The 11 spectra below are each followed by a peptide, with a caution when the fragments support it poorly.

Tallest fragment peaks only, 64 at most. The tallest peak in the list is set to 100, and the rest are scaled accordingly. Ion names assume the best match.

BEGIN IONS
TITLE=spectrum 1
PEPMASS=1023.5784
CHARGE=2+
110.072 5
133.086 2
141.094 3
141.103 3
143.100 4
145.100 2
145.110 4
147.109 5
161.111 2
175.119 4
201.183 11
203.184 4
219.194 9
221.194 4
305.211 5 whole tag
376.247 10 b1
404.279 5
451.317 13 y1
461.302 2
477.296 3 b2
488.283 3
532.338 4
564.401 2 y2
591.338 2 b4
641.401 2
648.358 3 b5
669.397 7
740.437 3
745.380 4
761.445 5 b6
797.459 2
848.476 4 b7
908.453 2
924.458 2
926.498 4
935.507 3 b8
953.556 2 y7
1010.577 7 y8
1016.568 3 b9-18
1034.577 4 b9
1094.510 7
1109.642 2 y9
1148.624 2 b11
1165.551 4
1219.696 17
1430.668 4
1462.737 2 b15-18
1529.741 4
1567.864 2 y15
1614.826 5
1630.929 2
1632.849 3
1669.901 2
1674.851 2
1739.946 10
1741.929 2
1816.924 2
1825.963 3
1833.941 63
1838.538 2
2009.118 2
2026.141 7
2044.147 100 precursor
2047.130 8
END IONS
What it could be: {"(itraq8)-ATGGGLSSVGGGSSTIK(itraq8) selected as M+2": "99%"}
Formula: C72[13C]14H150N24[15N]2O30 | Protein's organism: Homo sapiens

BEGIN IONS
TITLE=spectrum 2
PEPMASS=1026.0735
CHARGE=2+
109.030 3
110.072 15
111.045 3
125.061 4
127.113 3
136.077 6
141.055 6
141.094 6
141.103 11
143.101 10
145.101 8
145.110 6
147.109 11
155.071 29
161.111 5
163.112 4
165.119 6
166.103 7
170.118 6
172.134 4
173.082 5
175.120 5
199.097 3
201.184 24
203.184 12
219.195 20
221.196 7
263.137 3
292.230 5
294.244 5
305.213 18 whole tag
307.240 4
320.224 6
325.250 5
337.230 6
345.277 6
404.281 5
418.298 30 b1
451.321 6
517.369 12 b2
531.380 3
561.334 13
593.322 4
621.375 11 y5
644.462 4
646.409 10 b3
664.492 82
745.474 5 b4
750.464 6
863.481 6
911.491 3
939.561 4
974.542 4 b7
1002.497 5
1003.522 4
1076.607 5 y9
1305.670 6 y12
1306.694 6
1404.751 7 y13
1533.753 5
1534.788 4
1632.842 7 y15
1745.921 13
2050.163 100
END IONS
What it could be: {"(itraq8)-LVEVGGDVQLDSVRIF selected as M+1": "80%"}

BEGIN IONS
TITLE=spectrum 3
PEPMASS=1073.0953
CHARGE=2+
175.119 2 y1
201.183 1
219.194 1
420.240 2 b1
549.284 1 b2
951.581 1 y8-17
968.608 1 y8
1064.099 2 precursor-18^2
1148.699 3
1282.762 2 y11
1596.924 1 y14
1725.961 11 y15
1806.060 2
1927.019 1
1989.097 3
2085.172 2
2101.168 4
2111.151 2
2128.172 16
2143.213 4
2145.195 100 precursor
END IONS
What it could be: {"(itraq8)-DETVNSNIPTNLRVLR": "90%"}
Formula: C84[13C]7H157N28[15N]O30 | Protein's organism: Homo sapiens

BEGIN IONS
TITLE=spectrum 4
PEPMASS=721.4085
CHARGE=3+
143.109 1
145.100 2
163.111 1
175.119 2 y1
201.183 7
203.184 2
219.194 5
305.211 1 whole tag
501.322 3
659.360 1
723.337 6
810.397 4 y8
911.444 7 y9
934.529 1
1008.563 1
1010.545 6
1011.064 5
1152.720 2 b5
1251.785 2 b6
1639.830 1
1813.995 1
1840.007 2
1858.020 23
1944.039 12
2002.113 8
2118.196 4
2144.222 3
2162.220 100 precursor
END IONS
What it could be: {"TGK(itraq8)EK(itraq8)VTSGSTTTTR": "90%"}
Formula: C76[13C]14H160N26[15N]2O32 | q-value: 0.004 | Protein's organism: Homo sapiens

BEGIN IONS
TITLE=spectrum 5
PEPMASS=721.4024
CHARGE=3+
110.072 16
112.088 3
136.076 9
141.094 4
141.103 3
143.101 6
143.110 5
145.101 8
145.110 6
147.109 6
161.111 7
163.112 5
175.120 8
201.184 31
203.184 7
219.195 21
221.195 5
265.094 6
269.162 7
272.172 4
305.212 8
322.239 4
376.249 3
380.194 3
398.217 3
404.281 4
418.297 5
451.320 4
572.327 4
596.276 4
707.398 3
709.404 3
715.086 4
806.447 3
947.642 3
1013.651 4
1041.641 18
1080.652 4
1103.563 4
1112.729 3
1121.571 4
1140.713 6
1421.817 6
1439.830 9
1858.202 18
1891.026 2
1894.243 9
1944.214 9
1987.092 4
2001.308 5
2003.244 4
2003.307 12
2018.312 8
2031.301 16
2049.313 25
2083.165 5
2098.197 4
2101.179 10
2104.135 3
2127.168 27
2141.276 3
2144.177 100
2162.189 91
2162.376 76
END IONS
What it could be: no confident match

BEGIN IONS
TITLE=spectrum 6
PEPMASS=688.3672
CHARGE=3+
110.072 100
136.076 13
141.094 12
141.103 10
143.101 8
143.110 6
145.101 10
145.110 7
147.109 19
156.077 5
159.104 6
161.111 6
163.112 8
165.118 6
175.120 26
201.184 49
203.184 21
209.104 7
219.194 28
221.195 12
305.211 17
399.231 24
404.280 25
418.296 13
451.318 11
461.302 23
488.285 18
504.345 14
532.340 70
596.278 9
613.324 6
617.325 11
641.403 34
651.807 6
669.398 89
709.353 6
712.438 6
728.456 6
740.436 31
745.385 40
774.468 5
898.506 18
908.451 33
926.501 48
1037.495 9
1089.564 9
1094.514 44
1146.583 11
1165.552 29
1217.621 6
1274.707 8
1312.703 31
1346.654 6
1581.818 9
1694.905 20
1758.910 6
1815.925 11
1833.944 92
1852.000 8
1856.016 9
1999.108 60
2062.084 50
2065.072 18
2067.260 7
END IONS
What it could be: unidentified

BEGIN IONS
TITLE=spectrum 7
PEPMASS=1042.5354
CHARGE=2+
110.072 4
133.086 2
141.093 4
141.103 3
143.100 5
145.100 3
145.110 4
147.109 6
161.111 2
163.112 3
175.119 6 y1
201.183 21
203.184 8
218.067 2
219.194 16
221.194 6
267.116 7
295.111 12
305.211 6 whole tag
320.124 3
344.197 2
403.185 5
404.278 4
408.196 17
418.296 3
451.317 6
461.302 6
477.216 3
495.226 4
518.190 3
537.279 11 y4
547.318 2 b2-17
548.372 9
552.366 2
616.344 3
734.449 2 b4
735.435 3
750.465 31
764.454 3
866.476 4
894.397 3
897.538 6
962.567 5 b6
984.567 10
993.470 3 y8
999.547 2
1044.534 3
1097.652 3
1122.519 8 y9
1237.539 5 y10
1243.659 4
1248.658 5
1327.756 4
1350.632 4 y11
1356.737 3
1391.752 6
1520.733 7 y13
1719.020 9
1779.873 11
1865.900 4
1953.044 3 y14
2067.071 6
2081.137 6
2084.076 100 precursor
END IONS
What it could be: {"MK(itraq8)GLIDEVNQDFTNR": "90%"}
Formula: C82[13C]7H146N25[15N]O29S | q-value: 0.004 | Protein's organism: Homo sapiens

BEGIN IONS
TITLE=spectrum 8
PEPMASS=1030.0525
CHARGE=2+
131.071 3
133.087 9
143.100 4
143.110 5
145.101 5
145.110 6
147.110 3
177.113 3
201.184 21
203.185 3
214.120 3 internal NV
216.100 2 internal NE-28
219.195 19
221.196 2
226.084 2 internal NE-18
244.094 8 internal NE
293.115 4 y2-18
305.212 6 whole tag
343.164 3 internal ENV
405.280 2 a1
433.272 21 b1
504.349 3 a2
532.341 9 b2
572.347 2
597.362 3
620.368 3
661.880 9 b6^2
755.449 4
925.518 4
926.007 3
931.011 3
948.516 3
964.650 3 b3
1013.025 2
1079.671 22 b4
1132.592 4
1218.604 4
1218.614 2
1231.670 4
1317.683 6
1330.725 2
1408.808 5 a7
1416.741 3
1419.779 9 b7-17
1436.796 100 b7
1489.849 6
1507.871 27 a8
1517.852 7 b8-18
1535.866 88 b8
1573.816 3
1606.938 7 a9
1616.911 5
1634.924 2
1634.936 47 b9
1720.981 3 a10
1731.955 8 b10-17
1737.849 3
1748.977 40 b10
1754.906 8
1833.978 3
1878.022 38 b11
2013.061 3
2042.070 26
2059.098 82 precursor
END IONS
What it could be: {"(itraq8)-QVK(itraq8)DNENVVNEY": "90%"}
Formula: C75[13C]14H143N23[15N]2O30 | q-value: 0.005 | Protein's organism: Homo sapiens

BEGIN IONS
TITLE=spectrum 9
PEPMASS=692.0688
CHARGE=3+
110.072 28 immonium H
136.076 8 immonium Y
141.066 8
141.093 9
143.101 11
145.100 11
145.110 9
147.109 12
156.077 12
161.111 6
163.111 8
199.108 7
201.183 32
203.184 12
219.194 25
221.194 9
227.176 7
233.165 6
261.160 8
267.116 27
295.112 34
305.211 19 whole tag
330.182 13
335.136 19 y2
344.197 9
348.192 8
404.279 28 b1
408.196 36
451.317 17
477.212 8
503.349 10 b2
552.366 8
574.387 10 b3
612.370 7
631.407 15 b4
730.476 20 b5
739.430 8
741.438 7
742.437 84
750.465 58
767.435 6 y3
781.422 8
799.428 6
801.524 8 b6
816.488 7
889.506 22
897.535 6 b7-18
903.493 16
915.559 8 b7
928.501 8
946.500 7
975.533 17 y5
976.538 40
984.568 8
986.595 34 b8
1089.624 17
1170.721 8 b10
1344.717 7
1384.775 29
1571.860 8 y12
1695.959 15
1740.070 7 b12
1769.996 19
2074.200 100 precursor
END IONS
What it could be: {"(itraq8)-VVAGVANALAHK(itraq8)YH(ox)": "40%"}

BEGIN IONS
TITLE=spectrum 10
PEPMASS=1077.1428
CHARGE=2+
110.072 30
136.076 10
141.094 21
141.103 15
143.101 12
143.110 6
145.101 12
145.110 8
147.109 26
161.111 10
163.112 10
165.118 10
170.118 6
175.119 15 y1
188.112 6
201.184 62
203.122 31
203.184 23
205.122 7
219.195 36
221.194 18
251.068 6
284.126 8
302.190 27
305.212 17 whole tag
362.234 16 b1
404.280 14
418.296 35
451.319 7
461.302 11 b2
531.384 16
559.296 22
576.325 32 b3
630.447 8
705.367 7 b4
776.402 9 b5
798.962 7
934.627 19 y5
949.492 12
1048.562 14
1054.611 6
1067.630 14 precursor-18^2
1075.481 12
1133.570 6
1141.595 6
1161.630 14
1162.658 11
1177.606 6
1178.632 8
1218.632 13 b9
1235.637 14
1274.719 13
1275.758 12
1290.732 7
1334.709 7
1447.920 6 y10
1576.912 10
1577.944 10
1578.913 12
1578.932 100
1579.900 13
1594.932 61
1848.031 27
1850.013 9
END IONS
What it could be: {"(itraq8)-GVDEATIIDILTK(itraq8)R selected as M+1": "80%"}

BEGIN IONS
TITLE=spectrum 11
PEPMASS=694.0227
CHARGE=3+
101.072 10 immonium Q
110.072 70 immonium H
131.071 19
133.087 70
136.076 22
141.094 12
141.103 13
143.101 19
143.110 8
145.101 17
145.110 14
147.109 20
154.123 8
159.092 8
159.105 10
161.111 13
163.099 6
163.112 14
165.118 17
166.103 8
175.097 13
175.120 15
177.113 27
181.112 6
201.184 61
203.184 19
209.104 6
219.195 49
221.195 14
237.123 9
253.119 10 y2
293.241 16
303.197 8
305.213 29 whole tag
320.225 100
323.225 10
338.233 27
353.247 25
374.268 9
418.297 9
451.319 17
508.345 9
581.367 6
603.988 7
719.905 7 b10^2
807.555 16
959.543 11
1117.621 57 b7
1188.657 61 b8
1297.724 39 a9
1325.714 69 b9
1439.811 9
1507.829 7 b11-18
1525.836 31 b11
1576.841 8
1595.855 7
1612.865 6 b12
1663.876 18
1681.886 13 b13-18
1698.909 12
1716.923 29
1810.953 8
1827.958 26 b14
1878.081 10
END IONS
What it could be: {"(itraq8)-RLLEGEDAHLSSSQFS": "40%"}

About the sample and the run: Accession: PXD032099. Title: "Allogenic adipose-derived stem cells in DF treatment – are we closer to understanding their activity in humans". Species: Homo sapiens. The enzyme used for digestion was trypsin. For these measurements the instrument was Q Exactive. Peaks come from MaxQuant's processed lists, in which most multiply charged fragments are given as 1+.